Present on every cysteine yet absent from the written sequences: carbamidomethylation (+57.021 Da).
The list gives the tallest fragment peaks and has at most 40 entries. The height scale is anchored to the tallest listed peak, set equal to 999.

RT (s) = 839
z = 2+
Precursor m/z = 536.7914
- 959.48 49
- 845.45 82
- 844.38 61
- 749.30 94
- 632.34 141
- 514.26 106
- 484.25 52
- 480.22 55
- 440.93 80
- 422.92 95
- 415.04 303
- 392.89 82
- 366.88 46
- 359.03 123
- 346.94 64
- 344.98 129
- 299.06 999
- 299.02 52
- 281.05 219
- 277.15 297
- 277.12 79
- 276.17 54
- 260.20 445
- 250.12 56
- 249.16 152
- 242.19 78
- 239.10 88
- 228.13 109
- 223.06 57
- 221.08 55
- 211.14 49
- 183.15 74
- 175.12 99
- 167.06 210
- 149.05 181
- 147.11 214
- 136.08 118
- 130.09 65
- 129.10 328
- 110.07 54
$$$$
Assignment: INNVNLETR
Probability: 90%
Calculated mass: 1071.5673 Da
Error: +0.9 ppm
Intensity explained: 9%
From protein: FHA domain-containing protein (H312_02062, A0A059F096)
Protein's organism: Anncaliia algerae
Residues whose order the peaks leave open: N3-V4, N5-E7
Fragment matches:
175.12,y1
228.13,b2
276.17,y2
632.34,y5
845.45,y7
959.48,y8

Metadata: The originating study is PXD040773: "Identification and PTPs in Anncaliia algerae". Taxon: Anncaliia algerae. Conditions of this sample: material: purified polar tubes from germinated spores; extract: 2.5% SDS extract. Peptides were generated by digestion with trypsin. The instrument in this experiment was Q Exactive HF; ions were fragmented by HCD.